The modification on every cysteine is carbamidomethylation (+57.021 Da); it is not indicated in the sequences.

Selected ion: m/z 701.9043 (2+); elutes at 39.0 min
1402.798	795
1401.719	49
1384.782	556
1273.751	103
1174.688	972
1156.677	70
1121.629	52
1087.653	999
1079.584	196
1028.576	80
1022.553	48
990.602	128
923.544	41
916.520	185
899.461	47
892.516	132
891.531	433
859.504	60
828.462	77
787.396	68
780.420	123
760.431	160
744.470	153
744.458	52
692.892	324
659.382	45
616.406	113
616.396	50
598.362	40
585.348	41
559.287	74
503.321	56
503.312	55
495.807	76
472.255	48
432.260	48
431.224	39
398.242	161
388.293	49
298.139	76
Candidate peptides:
#1 EVSPVFQIDKIK, 99%
Molecular formula: C65H107N15O19 | Error: +5.2 ppm | Intensity explained: 63% | Bond coverage: 9 of 11 | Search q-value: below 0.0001 | Measured neutral mass: 1401.794 Da | Order not shown by the fragments: K10-K12
Fragment matches: b3-H2O (298.139), y3 (388.293), int(PVFQ) (472.255), y8++ (495.807), y4 (503.321), y5 (616.406), parent-H2O++ (692.892), y6 (744.458), b7 (787.396), y7 (891.531), y8 (990.602), y9 (1087.653), y10-H2O (1156.677), y10 (1174.688), y11 (1273.751), parent (1402.798)

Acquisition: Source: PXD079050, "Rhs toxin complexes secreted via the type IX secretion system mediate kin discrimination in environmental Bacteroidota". Sample organism: Chryseobacterium nematophagum. Sample conditions: material: culture supernatant (secreted proteins); time: overnight culture; extract: TCA precipitation. The peptides come from proteins digested with trypsin. For these measurements the instrument was timsTOF HT.